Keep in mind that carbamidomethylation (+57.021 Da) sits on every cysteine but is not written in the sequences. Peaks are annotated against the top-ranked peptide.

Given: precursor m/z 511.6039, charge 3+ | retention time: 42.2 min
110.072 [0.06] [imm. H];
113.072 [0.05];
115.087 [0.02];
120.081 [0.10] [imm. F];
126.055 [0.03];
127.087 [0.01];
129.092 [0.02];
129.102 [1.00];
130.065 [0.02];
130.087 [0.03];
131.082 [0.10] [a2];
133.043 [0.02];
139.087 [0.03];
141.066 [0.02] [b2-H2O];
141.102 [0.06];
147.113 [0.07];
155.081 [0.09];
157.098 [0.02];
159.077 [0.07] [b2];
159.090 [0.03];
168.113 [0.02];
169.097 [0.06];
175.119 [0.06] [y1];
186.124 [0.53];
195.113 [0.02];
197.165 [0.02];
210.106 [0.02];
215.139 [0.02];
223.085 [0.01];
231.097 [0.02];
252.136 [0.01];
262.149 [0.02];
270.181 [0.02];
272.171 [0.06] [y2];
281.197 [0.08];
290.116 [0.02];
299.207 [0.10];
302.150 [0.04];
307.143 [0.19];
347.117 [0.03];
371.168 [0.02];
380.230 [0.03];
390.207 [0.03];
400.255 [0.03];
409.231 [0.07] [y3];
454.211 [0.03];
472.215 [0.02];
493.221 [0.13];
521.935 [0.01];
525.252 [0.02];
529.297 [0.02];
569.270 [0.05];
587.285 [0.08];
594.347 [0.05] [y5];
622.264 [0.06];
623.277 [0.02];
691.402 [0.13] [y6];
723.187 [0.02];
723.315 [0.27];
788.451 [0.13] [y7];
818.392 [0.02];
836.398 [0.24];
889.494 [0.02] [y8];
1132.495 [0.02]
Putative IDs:
  ASPPGFSTPPGKHPR (prob. 99%)
Monoisotopic mass: 1531.7896 Da
Explained intensity: 19%
Cleavages seen: 8 of 14
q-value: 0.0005
Source protein: Uncharacterized protein (LtaPh_3549900, A0A640KU21)
Residues: 36-50
Taxon: Leishmania tarentolae
Residues the ladder does not order: A1-S2, P3-S7, G11-K12
Looks chimeric with: GKITEWCK (2+, m/z 511.26): y1 147.113, b2 186.124, b3 299.207, y2 307.143, b4 400.255, y3 493.221, b5 529.297, y4 622.264, y5 723.315, y6 836.398

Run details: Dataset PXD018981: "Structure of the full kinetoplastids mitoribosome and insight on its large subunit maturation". The study covers Leishmania tarentolae and Trypanosoma cruzi cruzi. Digest: trypsin. How were the spectra acquired? On Q Exactive, using HCD.